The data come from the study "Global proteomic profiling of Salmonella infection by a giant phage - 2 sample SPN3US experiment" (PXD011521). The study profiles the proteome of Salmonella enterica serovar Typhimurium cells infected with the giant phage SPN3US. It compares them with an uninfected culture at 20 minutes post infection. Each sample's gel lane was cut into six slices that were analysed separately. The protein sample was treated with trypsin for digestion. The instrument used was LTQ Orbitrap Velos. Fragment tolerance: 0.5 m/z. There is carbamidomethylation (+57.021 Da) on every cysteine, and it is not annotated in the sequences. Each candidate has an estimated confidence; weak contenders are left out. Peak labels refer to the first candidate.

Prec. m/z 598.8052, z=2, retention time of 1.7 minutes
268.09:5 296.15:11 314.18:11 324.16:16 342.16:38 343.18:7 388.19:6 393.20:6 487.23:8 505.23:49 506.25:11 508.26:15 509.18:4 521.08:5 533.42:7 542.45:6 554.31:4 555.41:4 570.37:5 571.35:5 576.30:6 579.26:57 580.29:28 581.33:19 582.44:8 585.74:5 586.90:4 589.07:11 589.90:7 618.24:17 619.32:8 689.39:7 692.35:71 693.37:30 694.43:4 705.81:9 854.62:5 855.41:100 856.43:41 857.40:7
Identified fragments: {"y3+ +AFR": 393.20, "y4+ +D": 508.26, "y5+ +A": 579.26, "y6+ +I": 692.35, "y7+ +Y": 855.41, "b2+ +[Acetyl]-IW": 342.16, "b3+ +Y": 505.23, "b4+ +I": 618.24, "b5+ +A": 689.39, "b2-H2O+": 324.16, "b3-H2O+": 487.23, "a2+": 314.18, "b3+ iso1": 506.25, "y4+ iso1": 509.18, "y5+ iso1": 580.29, "b4+ iso1": 619.32, "y6+ iso1": 693.37, "y7+ iso1": 856.43}
Top candidate: [Acetyl]-IWYIADAFR (80%)
Observed mass: 1195.596 Da